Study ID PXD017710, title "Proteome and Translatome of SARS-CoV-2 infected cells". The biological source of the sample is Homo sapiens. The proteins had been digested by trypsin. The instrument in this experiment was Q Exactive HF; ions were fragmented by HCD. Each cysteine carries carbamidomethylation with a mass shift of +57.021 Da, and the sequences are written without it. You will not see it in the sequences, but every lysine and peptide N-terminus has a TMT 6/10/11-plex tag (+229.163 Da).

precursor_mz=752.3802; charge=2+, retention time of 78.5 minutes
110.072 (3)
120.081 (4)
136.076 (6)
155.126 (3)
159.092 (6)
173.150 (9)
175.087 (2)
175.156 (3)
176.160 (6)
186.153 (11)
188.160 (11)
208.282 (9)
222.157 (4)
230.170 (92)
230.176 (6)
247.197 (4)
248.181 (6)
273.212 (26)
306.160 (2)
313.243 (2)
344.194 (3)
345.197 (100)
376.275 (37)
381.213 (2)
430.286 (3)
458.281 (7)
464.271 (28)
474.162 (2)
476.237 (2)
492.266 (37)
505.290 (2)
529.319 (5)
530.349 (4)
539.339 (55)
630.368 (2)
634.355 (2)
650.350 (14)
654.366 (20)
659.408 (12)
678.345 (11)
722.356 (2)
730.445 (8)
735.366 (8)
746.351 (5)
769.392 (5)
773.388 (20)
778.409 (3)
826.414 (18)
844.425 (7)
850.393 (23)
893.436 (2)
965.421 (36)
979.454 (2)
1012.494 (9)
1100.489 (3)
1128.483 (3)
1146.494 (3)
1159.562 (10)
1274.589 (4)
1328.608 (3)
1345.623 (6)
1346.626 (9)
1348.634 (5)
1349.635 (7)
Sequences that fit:
  DFWGDDYK | 99%
Modifications: only the fixed ones; Theoretical neutral mass: 1502.7447 Da; Mass error: +0.7 ppm; Intensity explained: 69%; Cleavages seen: 7 of 7; From protein: Cell growth-regulating nucleolar protein (LYAR, Q9NX58); Taxon: Homo sapiens; Observed mass: 1502.746 Da
Matched peaks: 376.28 -> y1 +K | 539.34 -> y2 +Y | 654.37 -> y3 +D | 769.39 -> y4 +D | 826.41 -> y5 +G | 1012.49 -> y6 +W | 1159.56 -> y7 +F | 345.20 -> b1 +D | 492.27 -> b2 +F | 678.35 -> b3 +W | 735.37 -> b4 +G | 850.39 -> b5 +D | 965.42 -> b6 +D | 1128.48 -> b7 +Y | 464.27 -> a2 | 650.35 -> a3 | 1100.49 -> a7 | 474.16 -> internal-WGDD | 120.08 -> imm(F) | 136.08 -> imm(Y) | 159.09 -> imm(W) | 230.17 -> whole tag
Looks chimeric with: DLAEDAPWK, charge 2, m/z 751.92; its peaks: 458.28 -> b2 | 529.32 -> b3 | 659.41 -> y3 | 730.45 -> y4 | 773.39 -> b5 | 844.43 -> b6